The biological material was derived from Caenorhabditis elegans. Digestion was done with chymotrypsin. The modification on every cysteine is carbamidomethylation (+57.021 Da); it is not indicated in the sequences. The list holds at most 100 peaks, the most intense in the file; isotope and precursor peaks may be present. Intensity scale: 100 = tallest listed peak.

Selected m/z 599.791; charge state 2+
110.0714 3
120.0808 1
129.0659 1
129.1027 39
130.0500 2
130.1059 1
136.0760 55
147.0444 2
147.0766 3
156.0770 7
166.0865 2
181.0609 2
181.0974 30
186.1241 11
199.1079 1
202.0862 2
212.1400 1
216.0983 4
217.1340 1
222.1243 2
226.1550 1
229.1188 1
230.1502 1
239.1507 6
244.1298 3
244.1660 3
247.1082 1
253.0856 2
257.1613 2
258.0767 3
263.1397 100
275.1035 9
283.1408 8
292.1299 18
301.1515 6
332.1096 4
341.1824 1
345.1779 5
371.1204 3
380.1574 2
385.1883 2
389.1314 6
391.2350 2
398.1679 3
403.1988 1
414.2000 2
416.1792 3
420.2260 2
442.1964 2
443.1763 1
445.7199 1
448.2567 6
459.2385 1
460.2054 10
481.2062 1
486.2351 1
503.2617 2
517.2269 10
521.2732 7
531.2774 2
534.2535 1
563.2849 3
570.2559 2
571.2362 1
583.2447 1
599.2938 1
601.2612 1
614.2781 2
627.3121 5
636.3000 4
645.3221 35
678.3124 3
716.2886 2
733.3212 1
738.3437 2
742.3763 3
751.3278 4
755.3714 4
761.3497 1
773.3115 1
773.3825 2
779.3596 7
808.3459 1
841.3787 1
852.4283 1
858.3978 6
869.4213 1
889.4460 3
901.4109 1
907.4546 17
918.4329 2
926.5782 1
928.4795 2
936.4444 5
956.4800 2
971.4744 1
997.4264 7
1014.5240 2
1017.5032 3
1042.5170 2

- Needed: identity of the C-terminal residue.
  Residue: phenylalanine (F).

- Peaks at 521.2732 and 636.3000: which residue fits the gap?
  Delta = 115.0268; match: aspartate (D) (residue mass 115.0269).

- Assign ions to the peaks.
  y_1	166.0865
y_2	263.1397
y_3	391.2350
y_4	448.2567
y_5	563.2849
y_6	678.3124
y_7	779.3596
y_8	907.4546
b_2	292.1299
b_3	420.2260
b_4	521.2732
b_5	636.3000
b_6	751.3278
b_7	808.3459
b_8	936.4444
y_7-H2O	761.3497
y_8-H2O	889.4460
y_8-NH3^2	445.7199
y_9-H2O	1017.5032
b_2-NH3	275.1035
b_3-NH3	403.1988
b_4-H2O	503.2617
b_6-H2O	733.3212
b_8-H2O	918.4329
int GK	186.1241
int KT-H2O	212.1400
int KP	226.1550
int KT	230.1502
int QK	257.1613
int DGK	301.1515
int TDD	332.1096
int KTD	345.1779
int TDDG	389.1314
int DDGK	416.1792
int KTDD	460.2054
imm(F)	120.0808
imm(Y)	136.0760

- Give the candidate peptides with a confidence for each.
  YQKTDDGKPF, probability 99%